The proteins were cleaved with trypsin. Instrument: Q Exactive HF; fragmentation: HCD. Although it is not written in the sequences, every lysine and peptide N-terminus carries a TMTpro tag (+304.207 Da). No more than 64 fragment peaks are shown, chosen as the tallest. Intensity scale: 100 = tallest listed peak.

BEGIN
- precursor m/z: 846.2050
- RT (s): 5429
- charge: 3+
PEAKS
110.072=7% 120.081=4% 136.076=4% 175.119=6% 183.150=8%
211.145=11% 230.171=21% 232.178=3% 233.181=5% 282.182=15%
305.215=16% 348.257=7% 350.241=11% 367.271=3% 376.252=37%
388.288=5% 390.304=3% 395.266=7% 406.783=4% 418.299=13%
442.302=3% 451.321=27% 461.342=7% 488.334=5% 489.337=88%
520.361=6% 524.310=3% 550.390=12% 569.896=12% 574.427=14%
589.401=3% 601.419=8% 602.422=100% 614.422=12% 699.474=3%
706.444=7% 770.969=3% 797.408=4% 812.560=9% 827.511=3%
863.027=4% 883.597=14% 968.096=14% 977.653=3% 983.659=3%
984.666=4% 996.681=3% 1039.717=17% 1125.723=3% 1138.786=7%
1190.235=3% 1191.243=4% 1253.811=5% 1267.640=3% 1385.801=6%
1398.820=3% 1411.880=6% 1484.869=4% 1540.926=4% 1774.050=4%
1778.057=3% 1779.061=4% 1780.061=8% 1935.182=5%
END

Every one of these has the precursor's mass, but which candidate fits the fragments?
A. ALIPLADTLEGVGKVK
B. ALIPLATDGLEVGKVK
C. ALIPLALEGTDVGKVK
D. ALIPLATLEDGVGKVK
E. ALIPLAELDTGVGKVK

Answer: C
b and y ions with a match: 17 for A, 17 for B, 24 for C, 17 for D and 20 for E.

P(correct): 99%
Annotated peaks:
602.42  b3
489.34  b2
376.25  b1
451.32  y1
1039.72  y4
305.22  cleaved tag
282.18  int(PLA)
968.10  y13²⁺
883.60  b6
574.43  a3
569.90  y5²⁺
550.39  y2
211.15  int(IP)
812.56  b5
183.15  int(IP-CO)
461.34  a2
395.27  int(IPLA)
706.44  y8²⁺
1138.79  y5
348.26  a1
1411.88  y8
520.36  y4²⁺
1935.18  y13
1253.81  y6
1540.93  y9
863.03  y11²⁺
996.68  b7
1398.82  b11
589.40  int(VGK)
827.51  y10²⁺
524.31  int(PLALE)
1125.72  b8
699.47  b4
770.97  y9²⁺